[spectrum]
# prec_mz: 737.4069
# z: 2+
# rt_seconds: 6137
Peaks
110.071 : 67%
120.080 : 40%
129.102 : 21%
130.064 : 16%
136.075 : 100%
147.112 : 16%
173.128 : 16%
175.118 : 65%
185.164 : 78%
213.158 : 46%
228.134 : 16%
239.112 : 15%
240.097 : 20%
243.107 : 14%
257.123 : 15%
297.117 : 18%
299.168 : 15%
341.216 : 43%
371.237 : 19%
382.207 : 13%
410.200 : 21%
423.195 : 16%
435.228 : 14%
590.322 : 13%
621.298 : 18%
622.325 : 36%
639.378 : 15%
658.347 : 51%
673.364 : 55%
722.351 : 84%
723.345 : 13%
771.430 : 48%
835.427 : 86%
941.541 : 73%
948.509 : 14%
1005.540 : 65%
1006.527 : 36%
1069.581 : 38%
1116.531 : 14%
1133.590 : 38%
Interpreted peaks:
| m/z | ion |
|---|---|
| 835.43 | y(7) |
| 722.35 | y(6) |
| 185.16 | a(2) |
| 941.54 | y(9)-CH4SO |
| 1005.54 | y(9) |
| 175.12 | y(1) |
| 658.35 | y(6)-CH4SO |
| 771.43 | y(7)-CH4SO |
| 213.16 | b(2) |
| 341.22 | b(3) |
| 1133.59 | y(10) |
| 622.33 | y(11)-H2O++ |
| 371.24 | y(3)-CH4SO |
| 621.30 | y(5) |
| 228.13 | int(VQ) |
| 257.12 | int(QQ) |
| 639.38 | b(6) |
| 299.17 | int(QGL) |
| 948.51 | y(8) |
First choice: LVQQGLLTADM[Oxidation]LR (confidence 0.99)
Molecular formula: C63H112N18O20S
Error: -1.9 ppm
Matched intensity: 59%
Backbone bonds with an ion: 8 of 12
Protein: ATP-dependent RNA helicase SUPV3L1, mitochondrial (Supv3l1, Q80YD1)
Location: 737-749
Observed mass: 1472.799 Da
Order not fixed by the main ion series: L1-V2, A9-L12

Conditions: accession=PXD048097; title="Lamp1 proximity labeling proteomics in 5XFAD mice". Sample origin: Mus musculus. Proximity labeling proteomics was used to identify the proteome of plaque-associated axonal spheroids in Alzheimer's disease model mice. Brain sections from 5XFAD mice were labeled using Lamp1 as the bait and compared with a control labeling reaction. Protein digestion was performed with trypsin. These are HCD spectra acquired on Q Exactive.